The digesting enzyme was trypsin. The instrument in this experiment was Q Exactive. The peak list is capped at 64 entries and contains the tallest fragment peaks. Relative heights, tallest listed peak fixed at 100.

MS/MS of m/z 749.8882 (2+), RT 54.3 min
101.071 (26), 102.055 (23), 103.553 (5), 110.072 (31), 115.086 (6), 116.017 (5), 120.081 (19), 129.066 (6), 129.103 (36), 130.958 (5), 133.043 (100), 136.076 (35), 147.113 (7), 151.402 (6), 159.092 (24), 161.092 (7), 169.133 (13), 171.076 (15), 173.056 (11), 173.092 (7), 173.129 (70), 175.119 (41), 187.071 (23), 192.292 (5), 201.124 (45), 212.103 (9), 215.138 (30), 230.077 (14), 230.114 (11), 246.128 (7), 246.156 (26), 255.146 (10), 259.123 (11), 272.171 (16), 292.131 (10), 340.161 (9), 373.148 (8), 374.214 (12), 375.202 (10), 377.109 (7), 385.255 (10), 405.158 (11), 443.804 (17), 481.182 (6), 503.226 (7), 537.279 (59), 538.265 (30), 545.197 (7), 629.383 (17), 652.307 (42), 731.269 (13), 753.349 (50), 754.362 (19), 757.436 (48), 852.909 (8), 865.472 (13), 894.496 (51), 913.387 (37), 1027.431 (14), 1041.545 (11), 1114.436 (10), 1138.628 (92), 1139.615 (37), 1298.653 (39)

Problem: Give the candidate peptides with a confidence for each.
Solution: SIC[+57.0215]PFHQMLLPR (99%)

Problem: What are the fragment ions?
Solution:
175.119: y1+
272.171: y2+
385.255: y3+
629.383: y5+
757.436: y6+
894.496: y7+
1138.628: y9+
1298.653: y10+
201.124: b2+
255.146: y2-NH3+
173.129: a2+
405.158: internal C[+57.0215]PF
101.071: immonium Q
110.072: immonium H
120.081: immonium F
133.043: immonium C(cam)

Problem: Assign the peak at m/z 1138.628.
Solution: Peak at m/z 1138.628, assigned y9+: the last 9 residues (PFHQMLLPR), charge 1+.

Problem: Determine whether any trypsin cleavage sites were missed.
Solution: Zero missed sites.